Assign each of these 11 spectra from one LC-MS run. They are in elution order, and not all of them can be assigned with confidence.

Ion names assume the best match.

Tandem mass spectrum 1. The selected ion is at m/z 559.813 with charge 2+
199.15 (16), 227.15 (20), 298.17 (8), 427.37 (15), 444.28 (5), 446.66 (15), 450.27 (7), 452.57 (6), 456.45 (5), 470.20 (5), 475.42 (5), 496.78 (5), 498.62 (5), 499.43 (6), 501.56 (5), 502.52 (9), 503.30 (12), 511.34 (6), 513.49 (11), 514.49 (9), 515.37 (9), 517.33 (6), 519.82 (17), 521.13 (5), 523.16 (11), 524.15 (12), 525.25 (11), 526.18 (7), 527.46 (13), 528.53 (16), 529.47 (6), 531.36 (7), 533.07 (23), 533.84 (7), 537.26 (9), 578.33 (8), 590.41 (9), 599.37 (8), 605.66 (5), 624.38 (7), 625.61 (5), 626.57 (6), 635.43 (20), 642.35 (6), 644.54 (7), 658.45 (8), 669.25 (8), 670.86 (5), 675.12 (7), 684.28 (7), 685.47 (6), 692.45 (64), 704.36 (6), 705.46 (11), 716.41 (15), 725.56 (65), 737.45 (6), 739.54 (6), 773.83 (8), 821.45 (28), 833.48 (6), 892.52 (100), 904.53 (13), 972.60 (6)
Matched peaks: {"450.27": "y3", "578.33": "y5", "635.43": "y6", "692.45": "y7", "821.45": "y8", "892.52": "y9", "227.15": "b2", "298.17": "b3", "427.37": "b4", "972.60": "b10", "199.15": "a2", "503.30": "y10^2+ or y4-H2O"}
ID: ILAEGGGAK[Formyl]FK
Estimated confidence: very likely
Residues the ladder does not order: G7-A8, K9-F10

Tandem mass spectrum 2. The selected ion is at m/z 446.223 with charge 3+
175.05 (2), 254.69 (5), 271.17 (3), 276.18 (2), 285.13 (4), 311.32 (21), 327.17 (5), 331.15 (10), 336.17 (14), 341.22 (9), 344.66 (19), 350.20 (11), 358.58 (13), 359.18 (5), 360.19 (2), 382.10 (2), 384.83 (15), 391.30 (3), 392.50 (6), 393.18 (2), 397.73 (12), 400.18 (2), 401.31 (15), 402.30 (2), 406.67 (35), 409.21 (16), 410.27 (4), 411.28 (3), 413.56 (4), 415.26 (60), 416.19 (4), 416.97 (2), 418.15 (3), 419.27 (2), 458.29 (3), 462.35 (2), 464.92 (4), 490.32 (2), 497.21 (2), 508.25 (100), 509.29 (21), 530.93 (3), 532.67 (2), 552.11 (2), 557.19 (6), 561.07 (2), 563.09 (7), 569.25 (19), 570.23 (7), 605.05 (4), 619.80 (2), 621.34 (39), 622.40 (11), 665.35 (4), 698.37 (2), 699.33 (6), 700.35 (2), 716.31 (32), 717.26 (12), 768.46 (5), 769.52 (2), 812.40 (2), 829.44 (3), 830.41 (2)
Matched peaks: {"409.21": "y3", "508.25": "y4", "254.69": "y4^2+", "621.34": "y5", "311.32": "y5^2+", "768.46": "y6", "384.83": "y6^2+", "569.25": "b5", "285.13": "b5^2+", "716.31": "b6", "358.58": "b6^2+", "829.44": "b7", "415.26": "b7^2+", "464.92": "b8^2+", "490.32": "y4-H2O", "410.27": "y3 13C", "509.29": "y4 13C", "570.23": "b5 13C", "622.40": "y5 13C", "717.26": "b6 13C", "769.52": "y6 13C", "830.41": "b7 13C"}
ID: THSDQFLVS[Formyl]FK
Estimated confidence: toss-up

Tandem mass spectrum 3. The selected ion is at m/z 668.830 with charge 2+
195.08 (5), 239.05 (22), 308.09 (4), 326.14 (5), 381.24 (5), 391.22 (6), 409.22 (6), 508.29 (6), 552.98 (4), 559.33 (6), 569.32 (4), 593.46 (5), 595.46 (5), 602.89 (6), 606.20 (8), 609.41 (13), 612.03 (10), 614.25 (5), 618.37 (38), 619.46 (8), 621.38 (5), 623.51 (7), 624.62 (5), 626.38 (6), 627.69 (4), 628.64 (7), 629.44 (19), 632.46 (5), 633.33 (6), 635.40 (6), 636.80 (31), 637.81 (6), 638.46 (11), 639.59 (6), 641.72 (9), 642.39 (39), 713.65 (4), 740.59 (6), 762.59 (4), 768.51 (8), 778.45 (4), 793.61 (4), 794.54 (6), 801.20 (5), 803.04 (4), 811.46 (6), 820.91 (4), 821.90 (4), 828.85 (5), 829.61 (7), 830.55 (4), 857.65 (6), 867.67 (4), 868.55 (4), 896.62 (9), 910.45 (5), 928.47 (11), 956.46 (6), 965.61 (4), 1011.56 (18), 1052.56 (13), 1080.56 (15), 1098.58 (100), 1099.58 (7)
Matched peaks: {"409.22": "y3", "508.29": "y4", "621.38": "y5", "768.51": "y6", "896.62": "y7", "1011.56": "y8", "1098.58": "y9", "618.37": "y10^2+", "239.05": "b2", "326.14": "b3", "569.32": "b5", "928.47": "b8", "391.22": "y3-H2O", "1080.56": "y9-H2O", "609.41": "y10-H2O^2+", "308.09": "b3-H2O", "811.46": "b7-H2O", "910.45": "b8-H2O", "1099.58": "y9 13C"}
ID: THSDQFLVS[Formyl]FK
Estimated confidence: very likely
Residues the ladder does not order: S9-K11

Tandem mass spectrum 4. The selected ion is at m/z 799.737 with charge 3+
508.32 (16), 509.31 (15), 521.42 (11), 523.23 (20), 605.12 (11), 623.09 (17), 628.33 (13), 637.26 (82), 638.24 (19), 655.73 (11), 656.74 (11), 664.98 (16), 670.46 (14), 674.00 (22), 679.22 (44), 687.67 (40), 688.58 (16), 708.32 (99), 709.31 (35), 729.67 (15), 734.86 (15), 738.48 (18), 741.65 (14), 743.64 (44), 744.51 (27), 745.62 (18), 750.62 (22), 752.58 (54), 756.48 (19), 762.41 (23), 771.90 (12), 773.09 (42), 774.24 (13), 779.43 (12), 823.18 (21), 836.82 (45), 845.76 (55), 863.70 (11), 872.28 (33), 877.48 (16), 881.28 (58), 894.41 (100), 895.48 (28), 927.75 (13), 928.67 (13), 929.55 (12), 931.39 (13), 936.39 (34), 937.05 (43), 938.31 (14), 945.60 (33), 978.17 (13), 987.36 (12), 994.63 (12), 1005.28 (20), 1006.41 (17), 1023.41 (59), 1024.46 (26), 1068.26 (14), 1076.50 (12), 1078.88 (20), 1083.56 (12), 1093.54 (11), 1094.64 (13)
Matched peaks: {"523.23": "y4", "637.26": "y5", "708.32": "y6", "779.43": "y7", "894.41": "y8", "1023.41": "y9", "936.39": "y17^2+", "687.67": "b12^2+", "752.58": "b13^2+", "845.76": "b15^2+", "881.28": "b16^2+", "1076.50": "b19^2+", "638.24": "y5 13C", "709.31": "y6 13C", "895.48": "y8 13C", "1024.46": "y9 13C"}
ID: QLFHPEQLIT[Dehydrated]GKEDAANNYAR
Estimated confidence: toss-up
Other possibilities: QLFHPE[Dehydrated]QLITGKEDAANNYAR - long shot
The doubt is over which residue is modified.

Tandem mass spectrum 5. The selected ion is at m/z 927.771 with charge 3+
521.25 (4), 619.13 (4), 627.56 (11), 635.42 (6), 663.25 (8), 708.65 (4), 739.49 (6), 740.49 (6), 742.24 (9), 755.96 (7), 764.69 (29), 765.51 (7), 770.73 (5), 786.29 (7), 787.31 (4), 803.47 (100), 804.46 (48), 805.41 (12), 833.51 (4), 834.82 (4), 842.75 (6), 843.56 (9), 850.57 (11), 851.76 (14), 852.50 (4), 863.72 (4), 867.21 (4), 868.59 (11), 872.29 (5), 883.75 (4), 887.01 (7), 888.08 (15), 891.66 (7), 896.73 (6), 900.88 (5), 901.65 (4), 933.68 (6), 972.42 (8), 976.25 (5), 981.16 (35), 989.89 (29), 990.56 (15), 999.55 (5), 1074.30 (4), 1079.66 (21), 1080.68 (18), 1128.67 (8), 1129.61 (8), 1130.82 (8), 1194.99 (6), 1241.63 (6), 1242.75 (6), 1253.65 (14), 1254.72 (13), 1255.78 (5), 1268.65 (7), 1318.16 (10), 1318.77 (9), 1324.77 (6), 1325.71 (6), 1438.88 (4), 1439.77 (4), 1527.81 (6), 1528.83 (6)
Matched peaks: {"521.25": "y4", "635.42": "y5", "803.47": "y7", "1079.66": "y9", "742.24": "b6", "843.56": "b7", "851.76": "b15^2+", "989.89": "b17^2+", "1074.30": "b19^2+", "1268.65": "b22^2+", "1318.16": "b23^2+", "981.16": "b17-H2O^2+", "804.46": "y7 13C"}
ID: AYHEQLTVAEITN[Deamidated]AC[Carbamidomethyl]FEPANQM[Oxidation]VK
Estimated confidence: toss-up
Other possibilities: AYHEQLTVAEITNAC[Carbamidomethyl]FEPAN[Deamidated]QM[Oxidation]VK - long shot
The doubt is over which residue is modified.

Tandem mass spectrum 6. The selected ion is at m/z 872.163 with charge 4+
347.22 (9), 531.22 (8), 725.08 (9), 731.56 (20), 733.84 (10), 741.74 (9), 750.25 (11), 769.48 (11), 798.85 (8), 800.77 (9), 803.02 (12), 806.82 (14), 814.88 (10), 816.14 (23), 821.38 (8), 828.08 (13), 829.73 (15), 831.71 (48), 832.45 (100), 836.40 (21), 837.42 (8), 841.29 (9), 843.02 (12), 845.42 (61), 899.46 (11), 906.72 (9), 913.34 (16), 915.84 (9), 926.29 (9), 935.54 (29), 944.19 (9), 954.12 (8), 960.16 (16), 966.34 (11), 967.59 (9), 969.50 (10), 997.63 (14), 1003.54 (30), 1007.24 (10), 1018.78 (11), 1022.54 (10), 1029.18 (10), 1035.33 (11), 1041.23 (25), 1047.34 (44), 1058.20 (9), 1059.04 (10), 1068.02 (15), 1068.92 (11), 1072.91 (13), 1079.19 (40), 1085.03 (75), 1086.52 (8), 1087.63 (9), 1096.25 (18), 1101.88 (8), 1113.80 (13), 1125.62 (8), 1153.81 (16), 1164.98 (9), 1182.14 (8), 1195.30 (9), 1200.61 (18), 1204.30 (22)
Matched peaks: {"347.22": "y3", "731.56": "y7", "935.54": "y9", "1022.54": "y10", "845.42": "y18^2+", "1182.14": "y24^2+", "836.40": "b7", "899.46": "b15^2+", "1068.02": "b18^2+", "1153.81": "b21^2+", "1204.30": "b22^2+", "1047.34": "b30^3+", "1085.03": "b31^3+", "531.22": "y11-H2O^2+", "837.42": "b7 13C"}
ID: KESESC[Carbamidomethyl]DC[Propionamide]LQGFQLTHSLGGGTGSGM[Oxidation]GTLLISK
Estimated confidence: long shot

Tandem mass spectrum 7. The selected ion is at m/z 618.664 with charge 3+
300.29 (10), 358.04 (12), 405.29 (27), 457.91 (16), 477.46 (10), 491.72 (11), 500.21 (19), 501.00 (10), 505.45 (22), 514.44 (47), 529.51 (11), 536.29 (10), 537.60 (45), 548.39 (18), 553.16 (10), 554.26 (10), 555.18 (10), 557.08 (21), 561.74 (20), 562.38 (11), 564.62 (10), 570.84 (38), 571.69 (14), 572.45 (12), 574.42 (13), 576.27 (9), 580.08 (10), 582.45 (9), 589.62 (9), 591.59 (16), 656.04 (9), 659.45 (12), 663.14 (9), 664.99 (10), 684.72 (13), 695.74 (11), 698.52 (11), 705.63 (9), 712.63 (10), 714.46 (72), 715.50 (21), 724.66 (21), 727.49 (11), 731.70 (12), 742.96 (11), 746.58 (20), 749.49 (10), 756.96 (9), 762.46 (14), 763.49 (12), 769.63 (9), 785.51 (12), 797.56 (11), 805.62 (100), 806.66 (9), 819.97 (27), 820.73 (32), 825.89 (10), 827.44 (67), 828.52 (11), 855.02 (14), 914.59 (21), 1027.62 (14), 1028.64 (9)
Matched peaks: {"714.46": "y6", "827.44": "y7", "698.52": "y12^2+", "785.51": "b7", "914.59": "b8", "457.91": "b8^2+", "1027.62": "b9", "514.44": "b9^2+", "570.84": "b10^2+", "358.04": "b3 or y6^2+", "554.26": "b5-H2O or y14^3+", "715.50": "y6 13C", "828.52": "y7 13C", "1028.64": "b9 13C"}
ID: GHYTIGK[Formyl]EIIDPVLDR
Estimated confidence: long shot

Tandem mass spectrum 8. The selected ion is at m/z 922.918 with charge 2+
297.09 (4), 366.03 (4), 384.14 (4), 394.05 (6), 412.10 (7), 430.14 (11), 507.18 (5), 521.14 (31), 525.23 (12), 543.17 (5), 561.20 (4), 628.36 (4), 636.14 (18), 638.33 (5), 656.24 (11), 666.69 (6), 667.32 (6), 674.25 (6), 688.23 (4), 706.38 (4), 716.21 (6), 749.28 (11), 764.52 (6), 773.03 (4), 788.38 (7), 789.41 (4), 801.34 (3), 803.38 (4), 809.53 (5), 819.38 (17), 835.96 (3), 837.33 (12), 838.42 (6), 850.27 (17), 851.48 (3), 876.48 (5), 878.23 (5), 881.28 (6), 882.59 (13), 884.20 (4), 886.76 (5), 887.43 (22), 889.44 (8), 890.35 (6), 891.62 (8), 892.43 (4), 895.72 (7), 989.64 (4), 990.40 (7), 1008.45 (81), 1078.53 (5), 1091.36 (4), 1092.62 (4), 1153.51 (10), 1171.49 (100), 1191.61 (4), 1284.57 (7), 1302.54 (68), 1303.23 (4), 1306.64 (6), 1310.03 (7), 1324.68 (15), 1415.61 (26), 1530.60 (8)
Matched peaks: {"521.14": "y3", "636.14": "y4", "749.28": "y5", "850.27": "y6", "1008.45": "y8", "1171.49": "y9", "1302.54": "y10", "1415.61": "y11", "1530.60": "y12", "430.14": "b4", "543.17": "b5", "674.25": "b6", "837.33": "b7", "1324.68": "b12", "889.44": "y7-H2O", "990.40": "y8-H2O", "1153.51": "y9-H2O", "1284.57": "y10-H2O", "297.09": "b3-H2O", "412.10": "b4-H2O", "525.23": "b5-H2O", "656.24": "b6-H2O", "819.38": "b7-H2O", "1078.53": "b10-H2O", "1191.61": "b11-H2O", "1306.64": "b12-H2O", "838.42": "b7 13C"}
ID: [Formyl]-KGTDIMYTGTLDC[Carbamidomethyl]WR
Estimated confidence: likely
Other possibilities: KGT[Formyl]DIMYTGTLDC[Carbamidomethyl]WR - long shot; K[Formyl]GTDIMYTGTLDC[Carbamidomethyl]WR - long shot
The doubt is over which residue is modified.

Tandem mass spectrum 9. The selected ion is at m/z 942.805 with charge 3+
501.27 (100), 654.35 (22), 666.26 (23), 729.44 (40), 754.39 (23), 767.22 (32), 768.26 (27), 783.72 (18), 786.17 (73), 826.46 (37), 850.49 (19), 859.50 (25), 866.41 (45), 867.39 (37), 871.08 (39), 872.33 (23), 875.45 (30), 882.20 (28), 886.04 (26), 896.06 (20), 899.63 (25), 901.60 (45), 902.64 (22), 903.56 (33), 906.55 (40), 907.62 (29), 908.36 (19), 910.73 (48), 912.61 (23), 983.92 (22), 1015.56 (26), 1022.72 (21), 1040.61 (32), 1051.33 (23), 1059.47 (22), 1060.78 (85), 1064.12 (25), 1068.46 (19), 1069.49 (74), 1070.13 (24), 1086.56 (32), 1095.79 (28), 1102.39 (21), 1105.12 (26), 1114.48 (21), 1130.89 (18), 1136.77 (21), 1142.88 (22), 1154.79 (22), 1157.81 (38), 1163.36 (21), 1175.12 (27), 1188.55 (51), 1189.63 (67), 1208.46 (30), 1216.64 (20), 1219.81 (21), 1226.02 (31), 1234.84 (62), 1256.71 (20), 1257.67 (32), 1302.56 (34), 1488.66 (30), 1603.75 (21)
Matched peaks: no ion series assigned
ID: unknown

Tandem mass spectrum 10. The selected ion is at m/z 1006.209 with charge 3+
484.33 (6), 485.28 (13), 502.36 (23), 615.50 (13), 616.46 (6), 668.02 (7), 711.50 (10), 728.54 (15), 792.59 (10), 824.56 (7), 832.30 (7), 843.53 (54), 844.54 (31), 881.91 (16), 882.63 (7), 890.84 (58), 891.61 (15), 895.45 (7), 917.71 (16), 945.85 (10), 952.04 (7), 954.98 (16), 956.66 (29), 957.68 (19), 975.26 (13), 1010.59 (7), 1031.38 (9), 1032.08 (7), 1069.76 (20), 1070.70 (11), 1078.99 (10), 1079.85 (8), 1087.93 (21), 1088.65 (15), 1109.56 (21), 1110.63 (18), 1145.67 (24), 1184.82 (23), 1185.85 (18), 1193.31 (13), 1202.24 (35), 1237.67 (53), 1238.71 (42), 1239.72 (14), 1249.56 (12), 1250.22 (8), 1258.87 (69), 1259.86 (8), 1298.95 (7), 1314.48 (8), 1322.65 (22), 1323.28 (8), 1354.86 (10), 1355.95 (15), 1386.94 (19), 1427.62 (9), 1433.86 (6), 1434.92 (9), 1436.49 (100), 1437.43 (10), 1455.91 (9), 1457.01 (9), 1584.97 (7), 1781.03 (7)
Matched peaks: {"502.36": "y4", "615.50": "y5", "728.54": "y6", "843.53": "y7", "956.66": "y8", "1069.76": "y9", "1184.82": "y10", "1354.86": "y12", "1455.91": "y13", "792.59": "y14^2+", "890.84": "y16^2+", "954.98": "y17^2+", "824.56": "b8", "895.45": "b9", "1010.59": "b10", "1109.56": "b11", "1237.67": "b12", "668.02": "b13^2+", "1433.86": "b14", "832.30": "b16^2+", "1031.38": "b20^2+", "1087.93": "b21^2+", "1322.65": "b25^2+", "484.33": "y4-H2O", "485.28": "y4-NH3", "711.50": "y6-NH3", "945.85": "y17-H2O^2+", "616.46": "y5 13C", "844.54": "y7 13C", "957.68": "y8 13C", "1070.70": "y9 13C", "1110.63": "b11 13C", "1185.85": "y10 13C", "1238.71": "b12 13C", "1457.01": "y13 13C"}
ID: AHVTLGC[Propionamide]AADVQPVQTGLDLLDILQQVK
Estimated confidence: likely

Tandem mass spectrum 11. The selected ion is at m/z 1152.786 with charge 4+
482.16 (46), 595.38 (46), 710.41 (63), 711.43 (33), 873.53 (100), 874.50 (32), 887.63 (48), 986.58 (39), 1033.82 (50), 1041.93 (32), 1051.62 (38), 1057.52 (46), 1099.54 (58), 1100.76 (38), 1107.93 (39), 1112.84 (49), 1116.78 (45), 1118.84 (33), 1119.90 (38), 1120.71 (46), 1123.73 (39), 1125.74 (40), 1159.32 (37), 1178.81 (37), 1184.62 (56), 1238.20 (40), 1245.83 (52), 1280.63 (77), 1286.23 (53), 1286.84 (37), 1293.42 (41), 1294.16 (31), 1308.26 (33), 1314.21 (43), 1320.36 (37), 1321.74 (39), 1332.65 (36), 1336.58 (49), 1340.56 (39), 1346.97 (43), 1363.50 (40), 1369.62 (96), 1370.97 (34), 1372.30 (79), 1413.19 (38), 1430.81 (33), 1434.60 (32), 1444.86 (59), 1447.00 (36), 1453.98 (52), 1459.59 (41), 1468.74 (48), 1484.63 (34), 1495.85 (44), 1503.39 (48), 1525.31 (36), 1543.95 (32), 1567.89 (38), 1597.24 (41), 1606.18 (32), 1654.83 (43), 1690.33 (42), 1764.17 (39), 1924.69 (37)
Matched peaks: {"482.16": "y3", "595.38": "y4", "710.41": "y5", "873.53": "y6", "986.58": "y7", "1057.52": "y8", "1336.58": "y33^3+", "1597.24": "b28^2+", "711.43": "y5 13C", "874.50": "y6 13C"}
ID: VSDTVVEPYNATLSIHQLVENTDETYC[Carbamidomethyl]IDNEALYDIC[Carbamidomethyl]FR selected as M+1
Estimated confidence: likely
Other possibilities: VSDTVVEPYNATLSIHQLVENTDETYC[Carbamidomethyl]IDN[Deamidated]EALYDIC[Carbamidomethyl]FR - long shot

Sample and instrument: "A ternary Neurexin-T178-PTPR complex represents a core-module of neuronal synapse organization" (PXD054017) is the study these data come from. The study's record names Mus musculus and Rattus norvegicus. Conditions of this sample: material: brain membrane fraction; treatment: affinity purification with anti-NRX1-3; method: Orbitrap Elite, CID top10. The proteins underwent trypsin digestion. Fragment masses are of low resolution, good to about 0.5 m/z.